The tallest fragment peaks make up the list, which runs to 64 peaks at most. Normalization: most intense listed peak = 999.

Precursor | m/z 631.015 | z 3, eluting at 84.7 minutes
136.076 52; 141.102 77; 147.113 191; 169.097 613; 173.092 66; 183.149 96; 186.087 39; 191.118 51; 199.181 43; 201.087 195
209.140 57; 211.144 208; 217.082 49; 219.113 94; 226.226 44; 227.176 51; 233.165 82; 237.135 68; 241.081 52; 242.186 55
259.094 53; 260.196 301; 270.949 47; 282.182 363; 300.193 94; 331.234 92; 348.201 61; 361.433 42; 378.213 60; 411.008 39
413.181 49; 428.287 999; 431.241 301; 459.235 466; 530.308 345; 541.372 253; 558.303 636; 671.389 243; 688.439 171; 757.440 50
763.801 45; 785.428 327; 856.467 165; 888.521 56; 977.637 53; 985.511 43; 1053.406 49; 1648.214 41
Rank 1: EPIHVLNAEEAFLPALK
Probability correct: 0.90
Modifications: none
Share of listed intensity explained: 80%
Bonds covered: 7 of 16
Protein's organism: Saccharomyces cerevisiae
Measured neutral mass: 1890.023 Da
Residues whose order the peaks leave open: E1-E9, E10-A11
Ion assignments: y4 (428.287) | b5-H2O (558.303) | int PA (169.097) | b4-H2O (459.235) | int LPA (282.182) | b7-H2O (785.428) | y2 (260.196) | y5 (541.372) | b6-H2O (671.389) | int PI (211.144) | int AE (201.087) | y1 (147.113) | y6 (688.439) | b8-H2O (856.467) | int PI-CO (183.149) | int AF (219.113) | y3 (331.234) | int PA-CO (141.102) | int HV (237.135) | int AE-CO (173.092) | int PIH (348.201) | int HV-CO (209.140) | y8 (888.521) | y2-H2O (242.186) | int EE (259.094) | int EE-H2O (241.081) | int AF-CO (191.118) | b9-H2O (985.511) | int NA (186.087)

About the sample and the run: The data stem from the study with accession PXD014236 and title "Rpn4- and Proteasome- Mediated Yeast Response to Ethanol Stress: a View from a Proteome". The biological source of the sample is Saccharomyces cerevisiae. Conditions of this sample: medium: YPD. Proteins were subjected to digestion with trypsin. The measurements were made on Q Exactive HF.